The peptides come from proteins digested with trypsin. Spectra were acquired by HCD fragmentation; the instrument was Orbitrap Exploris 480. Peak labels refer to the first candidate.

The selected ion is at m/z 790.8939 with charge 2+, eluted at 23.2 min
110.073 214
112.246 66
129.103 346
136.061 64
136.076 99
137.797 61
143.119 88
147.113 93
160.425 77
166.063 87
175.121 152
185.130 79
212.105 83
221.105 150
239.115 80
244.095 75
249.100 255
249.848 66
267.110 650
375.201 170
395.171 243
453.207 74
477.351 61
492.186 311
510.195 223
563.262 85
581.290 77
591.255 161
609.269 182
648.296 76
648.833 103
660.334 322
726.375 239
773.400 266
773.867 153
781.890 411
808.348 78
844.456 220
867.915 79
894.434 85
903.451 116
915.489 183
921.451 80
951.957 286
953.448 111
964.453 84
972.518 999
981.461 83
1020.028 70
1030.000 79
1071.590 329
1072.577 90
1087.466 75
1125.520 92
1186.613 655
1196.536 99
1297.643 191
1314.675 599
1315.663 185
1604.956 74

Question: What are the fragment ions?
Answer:
  110.073 immonium H
  175.121 y1
  185.130 int AL
  239.115 a2
  244.095 int QD
  249.100 b2-H2O
  267.110 b2
  375.201 y3
  395.171 b3
  492.186 b4-H2O
  510.195 b4
  591.255 b5-H2O
  609.269 b5
  648.833 y13-H2O++
  660.334 y6
  726.375 y14++
  781.890 parent-H2O++
  844.456 y8
  903.451 b9-H2O
  915.489 y9
  921.451 b9
  972.518 y10
  1071.590 y11
  1186.613 y12
  1297.643 y13-NH3
  1314.675 y13

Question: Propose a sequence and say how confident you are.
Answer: EHQDVGAALGLDAER, confident